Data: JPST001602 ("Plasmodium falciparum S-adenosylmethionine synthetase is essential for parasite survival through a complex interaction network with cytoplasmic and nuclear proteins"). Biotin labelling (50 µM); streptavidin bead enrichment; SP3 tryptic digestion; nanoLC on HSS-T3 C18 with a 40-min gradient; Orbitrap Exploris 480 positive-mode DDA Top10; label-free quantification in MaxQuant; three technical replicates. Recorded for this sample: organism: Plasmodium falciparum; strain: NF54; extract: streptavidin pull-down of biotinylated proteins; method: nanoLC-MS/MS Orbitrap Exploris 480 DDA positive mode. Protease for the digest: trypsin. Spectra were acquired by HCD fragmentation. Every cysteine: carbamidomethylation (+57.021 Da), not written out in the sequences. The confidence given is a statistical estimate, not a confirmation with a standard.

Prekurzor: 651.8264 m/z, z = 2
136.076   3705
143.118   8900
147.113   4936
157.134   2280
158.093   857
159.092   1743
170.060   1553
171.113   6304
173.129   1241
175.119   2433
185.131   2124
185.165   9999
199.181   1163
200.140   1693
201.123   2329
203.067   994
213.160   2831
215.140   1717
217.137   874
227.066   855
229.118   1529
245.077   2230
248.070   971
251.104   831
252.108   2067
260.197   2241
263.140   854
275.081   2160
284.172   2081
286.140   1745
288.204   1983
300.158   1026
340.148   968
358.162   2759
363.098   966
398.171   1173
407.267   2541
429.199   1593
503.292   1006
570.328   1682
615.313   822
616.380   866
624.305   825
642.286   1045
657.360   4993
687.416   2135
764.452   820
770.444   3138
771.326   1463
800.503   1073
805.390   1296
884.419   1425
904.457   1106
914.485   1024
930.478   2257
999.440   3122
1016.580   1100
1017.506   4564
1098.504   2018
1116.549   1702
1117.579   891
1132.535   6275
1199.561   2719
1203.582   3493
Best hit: VADSCISYFLK 99%
Modifications: only the fixed ones
Formula: C59H91N13O18S
Precursor mass error: +4.4 ppm
Backbone bonds with an ion: 10 of 10
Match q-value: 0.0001
Order not fixed by the main ion series: none
Assignments:
136.076   3705 "immonium Y"
143.118   8900 "a2"
147.113   4936 "y1"
157.134   2280 "unassigned"
158.093   857 "unassigned"
159.092   1743 "unassigned"
170.060   1553 "unassigned"
171.113   6304 "b2"
173.129   1241 "IS-CO internal"
175.119   2433 "unassigned"
185.131   2124 "unassigned"
185.165   9999 "unassigned"
199.181   1163 "unassigned"
200.140   1693 "unassigned"
201.123   2329 "IS internal"
203.067   994 "DS internal"
213.160   2831 "unassigned"
215.140   1717 "unassigned"
217.137   874 "unassigned"
227.066   855 "unassigned"
229.118   1529 "unassigned"
245.077   2230 "unassigned"
248.070   971 "SC internal"
251.104   831 "SY internal"
252.108   2067 "unassigned"
260.197   2241 "y2"
263.140   854 "unassigned"
275.081   2160 "unassigned"
284.172   2081 "unassigned"
286.140   1745 "b3"
288.204   1983 "unassigned"
300.158   1026 "unassigned"
340.148   968 "unassigned"
358.162   2759 "unassigned"
363.098   966 "DSC internal"
398.171   1173 "SYF internal"
407.267   2541 "y3"
429.199   1593 "unassigned"
503.292   1006 "unassigned"
570.328   1682 "y4"
615.313   822 "unassigned"
616.380   866 "unassigned"
624.305   825 "unassigned"
642.286   1045 "unassigned"
657.360   4993 "y5"
687.416   2135 "unassigned"
764.452   820 "unassigned"
770.444   3138 "y6"
771.326   1463 "unassigned"
800.503   1073 "unassigned"
805.390   1296 "unassigned"
884.419   1425 "unassigned"
904.457   1106 "unassigned"
914.485   1024 "unassigned"
930.478   2257 "y7"
999.440   3122 "unassigned"
1016.580   1100 "unassigned"
1017.506   4564 "y8"
1098.504   2018 "unassigned"
1116.549   1702 "unassigned"
1117.579   891 "unassigned"
1132.535   6275 "y9"
1199.561   2719 "unassigned"
1203.582   3493 "y10"
Looks chimeric with: VIEDIALTVDIEENDHK, 3+, precursor 651.67. Ions: 213.160 b2, 284.172 y2, 642.286 y5, 771.326 y6, 999.440 y8, 1098.504 y9, 1199.561 y10